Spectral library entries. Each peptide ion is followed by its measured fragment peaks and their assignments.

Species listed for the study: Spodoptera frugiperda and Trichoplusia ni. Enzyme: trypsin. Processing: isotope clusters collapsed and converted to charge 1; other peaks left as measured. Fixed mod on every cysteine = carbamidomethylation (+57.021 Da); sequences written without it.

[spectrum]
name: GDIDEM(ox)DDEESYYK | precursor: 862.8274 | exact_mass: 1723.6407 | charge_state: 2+
   Ion m/z   Relative      label
   127.050        183
   129.102        359     y1-H2O
   130.086        338     y1-NH3
   136.076        563 Y immonium
   145.061        102         a2
   147.113        642         y1
   167.081         60
   173.056        285         b2
   183.113         62
   195.076        141
   199.071         68 int ES-H2O
   201.123        296  int DI-CO
   217.082        186     int ES
   229.118        581     int DI
   240.134        180
   245.077        430     int DE
   251.103         91     int SY
   258.145         89         a3
   259.072        151
   263.070        106 int M(ox)D
   268.130        103     b3-H2O
   286.140        238         b3
   292.165        106     y2-H2O
   299.139         84
   310.104         67
   310.176        999         y2
   328.114         90
   344.146         80    int DID
   358.161         71    int IDE
   360.106         63    int DDE
   374.101        180 int DEM(ox)-H2O
   378.097         84 int M(ox)DD
   383.156         83     b4-H2O
   392.112        141 int DEM(ox)
   401.167        167         b4
   417.125        193
   425.129         82
   443.139        104
   460.220         61
   471.123         67
   473.239        410         y3
   489.132        178
   507.139        117 int DEM(ox)D
   558.167         90
   560.272        726         y4
   618.171         71
   671.308         79     y5-H2O
   689.315        320         y5
   721.227         65
   800.347        118     y6-H2O
   818.354        338         y6
   933.385        369         y7
  1030.396         77     y8-H2O
  1048.412        616         y8
  1131.448        489   y9-CH4SO
  1195.446        310         y9
  1242.480        175
  1260.490        247  y10-CH4SO
  1306.474         70    y10-H2O
  1324.491        120        y10
  1357.503         83
  1375.518        398  y11-CH4SO
  1403.492         77
  1439.516        221        y11
Est. probability: 99%

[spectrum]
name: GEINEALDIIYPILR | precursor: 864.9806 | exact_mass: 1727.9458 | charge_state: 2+
   Ion m/z   Relative      label
   110.071         60
   120.081        209
   129.102         69
   130.087         41
   133.086         42
   136.076        315 Y immonium
   141.065         46
   147.113         71
   159.076        107         a2
   175.119        391         y1
   183.113         46
   183.149         61  int PI-CO
   187.071        284         b2
   197.128         60
   200.139         45  int IN-CO
   201.123         53  int LD-CO
   211.143         66     int PI
   213.087         44
   216.098         60  int NE-CO
   219.112         45
   226.082         83 int NE-H2O
   228.134        188     int IN
   229.118         65     int LD
   244.092        333     int NE
   244.164         51
   271.176         65     y2-NH3
   288.203         70         y2
   297.119         60 int NEA-H2O
   298.102         72
   300.154        172         b3
   315.129        228    int NEA
   340.149         47
   342.203         85    int LDI
   357.176        140    int EIN
   374.206         40    int IYP
   383.191         91
   397.172         77     b4-NH3
   411.187         97
   413.241         43   int ALDI
   425.214         49
   428.211         73   int INEA
   430.152         50
   481.313        165     y4-NH3
   484.166         50
   498.339        669         y4
   501.190         42
   526.215         81     b5-NH3
   543.240        143         b5
   569.256         39
   571.319        254
   597.245         54     b6-NH3
   644.375         89     y5-NH3
   656.328         56
   661.402        580         y5
   774.485        646         y6
   887.570        689         y7
   997.604         39
  1001.612         73
  1002.597        999         y8
  1115.681        764         y9
  1186.718        638        y10
  1315.760        229        y11
  1429.804        210        y12
  1729.889         52
Est. probability: 99%

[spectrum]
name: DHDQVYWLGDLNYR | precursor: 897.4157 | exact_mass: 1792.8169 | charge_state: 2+
   Ion m/z   Relative      label
   110.072        264 H immonium
   120.081        184
   129.066         52
   129.102        133
   130.086         77
   133.043         44
   136.076        228 Y immonium
   147.113        123
   155.081         43
   158.093         46     y1-NH3
   159.092         44 W immonium
   169.098         42
   175.119        324         y1
   185.092         46
   185.129         42
   185.165         42
   197.129         68
   199.180         47
   200.139         60  int QV-CO
   201.123         73  int DL-CO
   208.072         43
   214.154         73
   225.099        170         a2
   228.134         71     int QV
   229.117         50     int DL
   230.113         48
   235.083         81     b2-H2O
   236.067        115
   242.150         79
   244.093         69     int DQ
   253.093        999         b2
   261.157         55
   318.149        222
   321.156         52     y2-NH3
   331.198         79
   338.183         43         y2
   343.160         47    int DQV
   350.109        213     b3-H2O
   368.120        410         b3
   381.149         47    int HDQ
   385.148        162
   409.145         76
   452.221         48         y3
   468.183         86         a4
   478.164        115     b4-H2O
   496.179        495         b4
   565.311        479         y4
   567.249        109         a5
   577.228         84
   595.246        267         b5
   680.337         63         y5
   737.358        329         y6
   758.309        120         b6
   850.442        319         y7
   973.521         93
   974.527        194
  1036.523        461         y8
  1040.539         54
  1199.586        819         y9
  1210.658         74
  1298.655        302        y10
  1409.693        124    y11-NH3
  1426.721        208        y11
  1541.738        276        y12
Est. probability: 99%

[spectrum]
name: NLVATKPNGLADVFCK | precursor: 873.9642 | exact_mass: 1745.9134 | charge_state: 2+
   Ion m/z   Relative      label
   110.071         96
   120.081        299 F immonium
   126.055        105
   129.102        994     y1-H2O
   130.086        116     y1-NH3
   133.043         98 C(cam) immonium
   136.076        195
   147.113        199         y1
   165.102         58
   171.113         67     int VA
   173.128         57
   175.119        167
   183.055         62
   183.113         86
   186.123         75
   200.139        931         a2
   212.103         62     int PN
   212.139         83 int TK-H2O
   214.118        170
   216.098         83
   226.118         61
   228.134        962         b2
   230.150        220     int TK
   272.163         74    int VAT
   283.175         94 int ATK-H2O
   285.155        203    int NGL
   289.134         64     y2-H2O
   299.209         83         a3
   301.187         64    int ATK
   304.164         70
   307.143        507         y2
   308.107         84     int FC
   310.173        101     b3-NH3
   327.202        781         b3
   332.160         61
   343.161         90
   398.240        201         b4
   454.209        246         y3
   499.289         66         b5
   522.266         85
   551.245         90
   553.281        237         y4
   568.273        156 int PNGLAD
   668.306        114         y5
   739.344        118         y6
   795.434         63
   814.417         63
   832.448         67
   860.437        290
   868.454         96
   909.454        101         y8
   914.479         69
   931.509        999
   959.506        450
   967.517        108
  1023.495         59         y9
  1102.526        131    y10-H2O
  1120.543        918        y10
  1194.646        101        b12
  1248.645        191        y11
  1250.574         81
  1301.535         69
  1349.689        148        y12
  1420.726        236        y13
Est. probability: 99%

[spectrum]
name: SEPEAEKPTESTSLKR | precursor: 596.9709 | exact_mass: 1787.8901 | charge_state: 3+
   Ion m/z   Relative      label
   110.072         90
   126.055        148
   129.102        706
   130.087         35
   144.066         30
   145.061         34
   147.113         47
   154.050        129
   169.134         31
   171.076        141
   171.113         35  int PT-CO
   172.072         30
   173.092         30  int EA-CO
   174.055         50
   175.119        249         y1
   181.097         32 int PT-H2O
   183.076         28 int EA-H2O
   189.087        478         a2
   199.108        307     int PT
   201.087         50     int EA
   217.082        214         b2
   227.103        296     int EP
   240.134        186 int EK-H2O
   258.145         30     int EK
   298.140        177    int PEA
   303.215         28         y2
   310.140         24
   312.179         25
   330.128         32    int EAE
   368.187         27
   399.205         59
   416.297         27         y3
   427.182        167   int EPEA
   498.278         35
   503.330         91         y4
   555.279         60  int PEAEK
   599.278         47
   604.377         74         y5
   670.315         32
   691.410        211         y6
   718.364         49
   728.361         32
   745.359         30
   771.364         37
   799.358         69
   803.380         42
   820.454         95         y7
   862.453         90
   882.426         32
   920.407         34
   921.506         74         y8
   927.452         30
  1000.543         57     y9-H2O
  1011.538         52
  1018.553        999         y9
  1146.650        233        y10
  1328.716         55    y12-H2O
  1346.729        276        y12
  1439.749         25
  1457.758        160    y13-H2O
  1475.769        255        y13
  1536.806         69
  1554.812        109    y14-H2O
  1572.824        741        y14
Est. probability: 99%

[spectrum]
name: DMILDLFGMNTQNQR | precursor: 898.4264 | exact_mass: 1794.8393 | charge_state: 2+
   Ion m/z   Relative      label
   110.072         84
   120.081        184 F immonium
   129.103         82
   130.087         56
   136.076        108
   143.118         25
   147.113         86
   158.092         35     y1-NH3
   169.134         35
   171.076         89
   174.055         26
   175.119        212         y1
   183.055         37
   183.113         38
   183.150         50
   185.165         28
   197.128         38
   199.180         73  int IL-CO
   201.123         80  int LD-CO
   211.144         53
   217.081         29
   217.137         50  int MI-CO
   219.080        456         a2
   227.175         71     int IL
   229.118        128     int LD
   233.165         38
   243.134         32
   245.132         55     int MI
   247.075        938         b2
   276.156         37
   303.178         80         y2
   315.138         73
   332.164         38         a3
   342.202        269    int ILD
   344.146         90
   360.158        478         b3
   376.187         37    int DLF
   400.192         45     y3-NH3
   417.223        112         y3
   445.256         37
   457.228         29
   473.248         56         b4
   475.179         64
   486.292         69
   528.255         32     y4-NH3
   545.283         95         y4
   574.288        114
   588.270        138         b5
   646.327        139         y5
   743.341         42     y6-NH3
   760.369        238         y6
   804.428         27
   891.414        154         y7
   931.405        117     y8-NH3
   948.429        999         y8
  1078.478         87     y9-NH3
  1095.499        798         y9
  1188.619         29
  1208.583        342        y10
  1306.591         80    y11-NH3
  1323.610        343        y11
  1325.624         69
  1419.695         26
  1436.690        230        y12
Est. probability: 99%